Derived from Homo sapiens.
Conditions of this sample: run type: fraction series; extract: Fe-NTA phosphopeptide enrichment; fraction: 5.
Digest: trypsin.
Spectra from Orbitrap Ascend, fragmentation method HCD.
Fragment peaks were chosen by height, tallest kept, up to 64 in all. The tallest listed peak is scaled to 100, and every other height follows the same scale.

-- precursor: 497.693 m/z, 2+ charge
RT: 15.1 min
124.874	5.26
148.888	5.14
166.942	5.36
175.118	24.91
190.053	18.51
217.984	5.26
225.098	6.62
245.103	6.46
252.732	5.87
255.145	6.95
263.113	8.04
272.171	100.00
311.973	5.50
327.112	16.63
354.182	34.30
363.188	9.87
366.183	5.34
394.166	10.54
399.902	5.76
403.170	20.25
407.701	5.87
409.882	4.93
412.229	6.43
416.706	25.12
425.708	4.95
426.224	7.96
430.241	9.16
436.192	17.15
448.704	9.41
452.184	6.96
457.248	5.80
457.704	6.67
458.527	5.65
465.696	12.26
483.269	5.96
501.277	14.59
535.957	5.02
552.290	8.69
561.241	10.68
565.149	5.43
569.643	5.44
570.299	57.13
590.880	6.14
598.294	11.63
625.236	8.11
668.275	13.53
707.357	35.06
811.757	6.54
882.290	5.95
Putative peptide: (+42.01)-M(+15.99)HS(+79.97)AGTPR (75%) / (+42.01)-M(+15.99)HSAGT(+79.97)PR (20%)
Same sequence; the site is what is uncertain.
Protein: Coiled-coil domain-containing protein 9B (CCDC9B, Q6ZUT6); Species: Homo sapiens
What each peak is for the leading candidate: y1 175.12 | b1 190.05 | y2-NH3 255.15 | b2-CH4SO 263.11 | y2 272.17 | b2 327.11 | y7-H3PO4^2 354.18 | y7-H2O^2 394.17 | y7^2 403.17 | y4-H2O 412.23 | y4 430.24 | prec-H3PO4^2 448.70 | prec-CH4SO^2 465.70 | y5-H2O 483.27 | y5 501.28 | b4 565.15 | y6-H3PO4 570.30 | b6-H3PO4 625.24 | y6 668.28 | y7-H3PO4 707.36